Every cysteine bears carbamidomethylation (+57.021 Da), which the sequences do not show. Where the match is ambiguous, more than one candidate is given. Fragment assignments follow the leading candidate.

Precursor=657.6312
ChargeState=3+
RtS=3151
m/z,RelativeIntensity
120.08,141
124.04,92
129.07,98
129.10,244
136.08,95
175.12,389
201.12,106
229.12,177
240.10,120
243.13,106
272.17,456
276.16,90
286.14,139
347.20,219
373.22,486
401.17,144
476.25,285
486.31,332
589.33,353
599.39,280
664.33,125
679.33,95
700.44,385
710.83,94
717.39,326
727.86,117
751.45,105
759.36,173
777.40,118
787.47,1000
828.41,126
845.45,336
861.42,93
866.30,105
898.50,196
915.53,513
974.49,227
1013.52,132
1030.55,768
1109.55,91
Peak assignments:
175.12 y1
276.16 y2
347.20 y3
476.25 y4
589.33 y5
717.39 y6
845.45 y7
974.49 y8
828.41 y7-NH3
866.30 b9-H2O
Candidates, best first: {"SAM(+15.99)M(+15.99)EGSGTLEQQLEATR": 0.90}
PTMs: oxidation on M3 and oxidation on M4
Monoisotopic mass: 1969.8721 Da
Precursor mass error: -0.2 ppm
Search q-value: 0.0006
Measured neutral mass: 1969.872 Da
Residues whose order the peaks leave open: S1-L10

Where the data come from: The proteins were cleaved with trypsin. Data were collected on Q Exactive HF.